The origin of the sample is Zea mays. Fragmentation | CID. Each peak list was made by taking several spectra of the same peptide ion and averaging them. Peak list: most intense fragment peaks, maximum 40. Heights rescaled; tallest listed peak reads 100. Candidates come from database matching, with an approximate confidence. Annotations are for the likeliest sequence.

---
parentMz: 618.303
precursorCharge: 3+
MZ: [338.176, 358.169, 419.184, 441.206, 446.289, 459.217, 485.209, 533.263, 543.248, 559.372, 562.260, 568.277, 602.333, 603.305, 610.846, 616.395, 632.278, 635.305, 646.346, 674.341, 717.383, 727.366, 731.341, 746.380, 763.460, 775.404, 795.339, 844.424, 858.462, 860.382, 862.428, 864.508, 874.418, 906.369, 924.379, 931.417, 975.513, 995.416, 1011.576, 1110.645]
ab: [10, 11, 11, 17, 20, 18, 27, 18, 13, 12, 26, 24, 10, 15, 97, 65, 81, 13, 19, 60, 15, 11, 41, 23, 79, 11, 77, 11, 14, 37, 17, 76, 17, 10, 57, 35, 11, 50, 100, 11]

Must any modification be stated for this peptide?
Yes, the peptide has oxidation on M14.

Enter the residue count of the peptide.
It has 16 residues.

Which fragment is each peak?
338.176 (y2 +YR), 485.209 (y3 +M[Oxidation]), 632.278 (y4 +F), 795.339 (y5 +Y), 924.379 (y6 +E), 995.416 (y7 +A), 603.305 (b6), 674.341 (b7 +A), 858.462 (b9 +AL), 568.277 (y4-CH4SO), 731.341 (y5-CH4SO), 860.382 (y6-CH4SO), 906.369 (y6-H2O), 931.417 (y7-CH4SO), 727.366 (b8-H2O), 646.346 (a7), 419.184 (internal PYTG)

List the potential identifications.
LAPYTGAALAEYFM[Oxidation]YR (almost certain)

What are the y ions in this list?
y2, y3, y4, y5, y6 and y7.